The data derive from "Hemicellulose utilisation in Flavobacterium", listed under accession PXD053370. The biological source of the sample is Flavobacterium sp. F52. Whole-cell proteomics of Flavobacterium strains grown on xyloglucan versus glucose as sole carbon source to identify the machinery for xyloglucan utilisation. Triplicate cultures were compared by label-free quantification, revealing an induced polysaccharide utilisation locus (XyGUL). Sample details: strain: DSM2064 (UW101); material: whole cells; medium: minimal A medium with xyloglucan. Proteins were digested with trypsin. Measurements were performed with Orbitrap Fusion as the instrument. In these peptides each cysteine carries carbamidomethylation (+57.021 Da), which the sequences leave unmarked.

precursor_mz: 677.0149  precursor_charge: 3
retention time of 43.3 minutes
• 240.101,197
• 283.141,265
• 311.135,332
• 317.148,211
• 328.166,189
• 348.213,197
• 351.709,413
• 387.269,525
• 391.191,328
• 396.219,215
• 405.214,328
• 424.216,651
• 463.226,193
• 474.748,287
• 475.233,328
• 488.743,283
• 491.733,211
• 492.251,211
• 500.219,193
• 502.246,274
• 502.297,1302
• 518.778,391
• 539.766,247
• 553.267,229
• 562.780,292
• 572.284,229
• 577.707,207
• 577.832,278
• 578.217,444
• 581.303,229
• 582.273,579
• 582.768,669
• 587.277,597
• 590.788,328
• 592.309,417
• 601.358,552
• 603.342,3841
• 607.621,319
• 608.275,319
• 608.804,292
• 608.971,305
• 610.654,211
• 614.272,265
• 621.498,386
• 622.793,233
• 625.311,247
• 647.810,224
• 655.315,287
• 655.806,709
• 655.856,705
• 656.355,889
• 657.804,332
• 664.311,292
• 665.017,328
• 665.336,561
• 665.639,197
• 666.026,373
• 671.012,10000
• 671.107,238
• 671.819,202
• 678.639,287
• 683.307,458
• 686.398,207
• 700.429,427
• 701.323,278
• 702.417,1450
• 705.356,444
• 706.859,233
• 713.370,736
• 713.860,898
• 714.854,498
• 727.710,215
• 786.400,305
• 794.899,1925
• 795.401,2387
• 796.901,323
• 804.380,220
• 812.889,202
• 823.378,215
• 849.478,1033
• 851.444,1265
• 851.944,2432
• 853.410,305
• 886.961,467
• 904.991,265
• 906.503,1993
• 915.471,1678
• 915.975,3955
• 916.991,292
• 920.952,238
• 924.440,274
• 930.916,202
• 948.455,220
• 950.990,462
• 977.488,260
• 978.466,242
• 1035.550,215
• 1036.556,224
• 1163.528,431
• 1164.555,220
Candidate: QAGALYDKFEGFVTDLVR (almost certain)
PTMs: none
Calculated mass: 2028.0316 Da
Share of listed intensity explained: 66%
Bonds covered: 15 of 17
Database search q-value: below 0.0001
Identified fragments:
- b3-NH3, 240.101
- b4-NH3, 311.135
- b4, 328.166
- y6++, 351.709
- y3, 387.269
- internal-KFE, 405.214
- b8++, 424.216
- b9-H2O++, 488.743
- y4, 502.297
- b10-H2O++, 553.267
- b11-NH3++, 582.273
- b6-NH3, 587.277
- b11++, 590.788
- y5, 603.342
- y16+++, 610.654
- b12-H2O++, 655.315
- b12-NH3++, 655.806
- y11++, 655.856
- y11++ isotope, 656.355
- b12++, 664.311
- prec-H2O+++, 671.012
- b7-H2O, 701.323
- y6, 702.417
- y12++, 713.370
- b13++, 713.860
- y13-NH3++, 786.400
- y13++, 794.899
- y13++ isotope, 795.401
- b15-H2O++, 812.889
- y7, 849.478
- y14++, 851.444
- y14++ isotope, 851.944
- y15++, 886.961
- y8, 906.503
- y16++, 915.471
- y17++, 950.990
- y9, 1035.550
- y9 isotope, 1036.556
- b11-NH3, 1163.528